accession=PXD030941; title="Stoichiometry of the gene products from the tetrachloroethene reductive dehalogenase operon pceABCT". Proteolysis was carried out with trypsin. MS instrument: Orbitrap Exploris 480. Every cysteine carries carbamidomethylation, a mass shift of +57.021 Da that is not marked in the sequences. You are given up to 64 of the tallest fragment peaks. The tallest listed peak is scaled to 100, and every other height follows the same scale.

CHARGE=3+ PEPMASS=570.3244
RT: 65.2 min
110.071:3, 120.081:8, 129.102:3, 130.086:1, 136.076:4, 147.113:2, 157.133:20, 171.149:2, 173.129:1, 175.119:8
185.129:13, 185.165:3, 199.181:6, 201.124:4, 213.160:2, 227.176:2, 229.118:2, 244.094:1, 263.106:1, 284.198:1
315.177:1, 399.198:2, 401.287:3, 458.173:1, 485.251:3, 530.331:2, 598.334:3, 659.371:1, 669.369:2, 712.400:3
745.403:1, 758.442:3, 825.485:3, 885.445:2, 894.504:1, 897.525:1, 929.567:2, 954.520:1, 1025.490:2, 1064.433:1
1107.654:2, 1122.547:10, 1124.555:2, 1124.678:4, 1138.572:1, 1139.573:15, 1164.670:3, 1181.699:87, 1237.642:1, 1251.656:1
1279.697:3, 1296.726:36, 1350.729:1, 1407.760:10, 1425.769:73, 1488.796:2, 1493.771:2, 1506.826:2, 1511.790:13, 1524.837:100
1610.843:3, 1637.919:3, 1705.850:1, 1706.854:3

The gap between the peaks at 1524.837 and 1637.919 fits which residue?
The peaks are 113.082 apart, matching leucine or isoleucine (L/I) with residue mass 113.084.

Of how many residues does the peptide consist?
It contains 15 residues.

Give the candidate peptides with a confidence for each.
ALVEDGPLRVEELIR 0.99

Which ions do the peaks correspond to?
175.12: y1 | 401.29: y3 | 530.33: y4 | 659.37: y5 | 758.44: y6 | 1124.68: y9 | 1181.70: y10 | 1296.73: y11 | 1425.77: y12 | 1524.84: y13 | 1637.92: y14 | 185.13: b2 | 284.20: b3 | 1107.65: y9-NH3 | 1164.67: y10-NH3 | 1279.70: y11-NH3 | 1407.76: y12-H2O | 1506.83: y13-H2O | 157.13: a2 | 185.17: internal LV-CO | 199.18: internal LI-CO | 201.12: internal VE-CO | 213.16: internal LV | 227.18: internal LI | 229.12: internal VE

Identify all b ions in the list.
b2 and b3.

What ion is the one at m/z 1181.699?
The ion y10 gives the peak at m/z 1181.699; it corresponds to the last 10 residues (GPLRVEELIR), charge 1+.

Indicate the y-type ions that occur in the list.
y1, y3, y4, y5, y6, y9, y10, y11, y12, y13 and y14.

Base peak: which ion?
m/z 1524.837: y13, the last 13 residues (VEDGPLRVEELIR), charge 1+.